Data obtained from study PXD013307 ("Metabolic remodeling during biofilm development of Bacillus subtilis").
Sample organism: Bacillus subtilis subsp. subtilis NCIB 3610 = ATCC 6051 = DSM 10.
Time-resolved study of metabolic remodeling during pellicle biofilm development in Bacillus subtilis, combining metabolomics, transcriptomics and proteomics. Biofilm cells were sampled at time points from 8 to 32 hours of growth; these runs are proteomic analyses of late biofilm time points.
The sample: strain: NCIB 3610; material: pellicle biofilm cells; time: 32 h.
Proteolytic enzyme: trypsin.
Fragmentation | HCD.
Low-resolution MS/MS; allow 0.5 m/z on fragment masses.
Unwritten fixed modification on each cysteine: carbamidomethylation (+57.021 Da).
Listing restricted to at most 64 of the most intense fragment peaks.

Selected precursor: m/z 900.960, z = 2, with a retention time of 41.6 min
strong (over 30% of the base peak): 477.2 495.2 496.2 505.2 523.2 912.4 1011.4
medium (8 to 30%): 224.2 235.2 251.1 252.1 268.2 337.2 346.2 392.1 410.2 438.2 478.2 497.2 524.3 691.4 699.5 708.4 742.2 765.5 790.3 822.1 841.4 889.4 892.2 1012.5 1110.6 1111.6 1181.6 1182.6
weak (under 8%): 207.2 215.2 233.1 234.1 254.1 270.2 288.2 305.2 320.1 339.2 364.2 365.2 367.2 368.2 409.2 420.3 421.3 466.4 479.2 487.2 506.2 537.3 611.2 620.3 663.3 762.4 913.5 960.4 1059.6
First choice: GTIGGHPAVVAVMDSSFR
Confidence in the match: confident
PTMs: none
Molecular formula: C78H125N23O24S
Backbone bonds with an ion: 12 of 17
Neutral mass: 1799.905 Da
Order not shown by the fragments: G1-T2, D14-S15, S16-R18
Annotated peaks: y3 at 409.2; y5 at 611.2; y6 at 742.2; y7 at 841.4; y8 at 912.4; y9 at 1011.4; y10 at 1110.6; y11 at 1181.6; y13(2+) at 708.4; y15(2+) at 765.5; y16(2+) at 822.1; b6 at 523.2; b7 at 620.3; b8 at 691.4; b9 at 790.3; b10 at 889.4; b11 at 960.4; b12 at 1059.6; y2-NH3 at 305.2; y3-NH3 at 392.1; y13-H2O(2+) at 699.5; b3-H2O at 254.1; b6-H2O at 505.2; a6 at 495.2; a8 at 663.3; a9 at 762.4; prec-H2O(2+) at 892.2; b6 iso1 at 524.3; y8 iso1 at 913.5; y9 iso1 at 1012.5; y10 iso1 at 1111.6; y11 iso1 at 1182.6